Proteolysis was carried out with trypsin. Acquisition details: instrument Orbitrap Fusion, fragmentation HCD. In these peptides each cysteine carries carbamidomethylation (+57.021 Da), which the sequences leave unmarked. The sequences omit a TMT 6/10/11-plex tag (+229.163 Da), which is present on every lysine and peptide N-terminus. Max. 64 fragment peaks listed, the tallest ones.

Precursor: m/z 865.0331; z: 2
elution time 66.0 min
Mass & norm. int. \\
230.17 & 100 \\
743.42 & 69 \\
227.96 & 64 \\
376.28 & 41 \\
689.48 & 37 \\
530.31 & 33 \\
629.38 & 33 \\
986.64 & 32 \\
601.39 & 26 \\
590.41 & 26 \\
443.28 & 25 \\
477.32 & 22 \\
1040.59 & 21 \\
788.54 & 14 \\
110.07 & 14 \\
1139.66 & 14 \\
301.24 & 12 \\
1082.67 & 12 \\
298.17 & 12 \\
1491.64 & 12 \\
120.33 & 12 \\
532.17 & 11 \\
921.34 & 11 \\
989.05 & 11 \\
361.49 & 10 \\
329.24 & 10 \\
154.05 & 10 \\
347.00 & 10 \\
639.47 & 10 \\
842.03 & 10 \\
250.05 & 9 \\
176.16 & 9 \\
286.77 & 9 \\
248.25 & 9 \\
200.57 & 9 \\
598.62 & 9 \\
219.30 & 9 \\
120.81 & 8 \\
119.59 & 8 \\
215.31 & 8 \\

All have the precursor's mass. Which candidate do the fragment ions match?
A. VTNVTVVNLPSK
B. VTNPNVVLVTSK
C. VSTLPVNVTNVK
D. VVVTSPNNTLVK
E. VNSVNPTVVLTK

E, that is, VNSVNPTVVLTK.

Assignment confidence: very strong
Fragment annotation:
* 230.17 = intact tag
* 298.17 = int PTV
* 301.24 = a1
* 329.24 = b1
* 376.28 = y1
* 443.28 = b2
* 477.32 = y2
* 530.31 = b3
* 590.41 = y3
* 601.39 = a4
* 629.38 = b4
* 689.48 = y4
* 743.42 = b5
* 788.54 = y5
* 986.64 = y7
* 1040.59 = b8
* 1139.66 = b9